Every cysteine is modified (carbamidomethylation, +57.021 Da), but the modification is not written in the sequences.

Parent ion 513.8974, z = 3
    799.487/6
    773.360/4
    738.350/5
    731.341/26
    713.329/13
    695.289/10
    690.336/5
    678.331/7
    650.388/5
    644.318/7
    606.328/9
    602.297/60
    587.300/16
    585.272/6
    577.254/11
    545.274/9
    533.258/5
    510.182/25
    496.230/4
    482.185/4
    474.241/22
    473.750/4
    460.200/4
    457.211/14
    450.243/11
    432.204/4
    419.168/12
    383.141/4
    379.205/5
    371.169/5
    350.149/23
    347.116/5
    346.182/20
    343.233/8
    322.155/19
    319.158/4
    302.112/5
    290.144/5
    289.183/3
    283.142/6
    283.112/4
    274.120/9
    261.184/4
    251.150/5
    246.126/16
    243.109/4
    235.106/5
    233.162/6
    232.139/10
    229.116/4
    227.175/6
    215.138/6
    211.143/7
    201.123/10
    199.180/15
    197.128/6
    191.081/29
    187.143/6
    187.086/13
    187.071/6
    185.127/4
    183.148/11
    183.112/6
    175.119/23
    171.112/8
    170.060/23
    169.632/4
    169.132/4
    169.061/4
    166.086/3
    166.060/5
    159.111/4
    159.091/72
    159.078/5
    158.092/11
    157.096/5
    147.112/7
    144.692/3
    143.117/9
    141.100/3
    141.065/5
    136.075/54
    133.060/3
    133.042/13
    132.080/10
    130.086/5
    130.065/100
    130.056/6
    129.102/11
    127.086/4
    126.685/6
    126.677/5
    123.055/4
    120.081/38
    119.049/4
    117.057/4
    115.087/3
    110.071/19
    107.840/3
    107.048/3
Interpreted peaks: y1 +R (175.12), y2 +G (232.14), y3 +N (346.18), y4 +Q (474.24), y5 +A (545.27), y6 +G (602.30), y7 +E (731.34), b2 +YW (350.15), b3 +C (510.18), y1-NH3 (158.09), y4-NH3 (457.21), y6-NH3 (585.27), y7-H2O (713.33), a2 (322.16), a3 (482.19), internal WCL (460.20), imm(C(cam)) (133.04), imm(Y) (136.08), imm(W) (159.09)
Rank 1: YWCLWEGAQNGR, probability 99%
Mods: only the fixed ones
Precursor error: -1.4 ppm
Matched intensity: 39%
Backbone bonds with an ion: 9 of 11
Observed mass: 1538.670 Da
Stretches of unproven order: Y1-W2, L4-W5

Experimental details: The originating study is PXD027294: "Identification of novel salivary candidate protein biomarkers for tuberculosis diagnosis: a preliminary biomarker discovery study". The specimen is from Homo sapiens. Recorded for this sample: material: saliva. Cleaved with trypsin. Instrument = Q Exactive; fragmentation = HCD.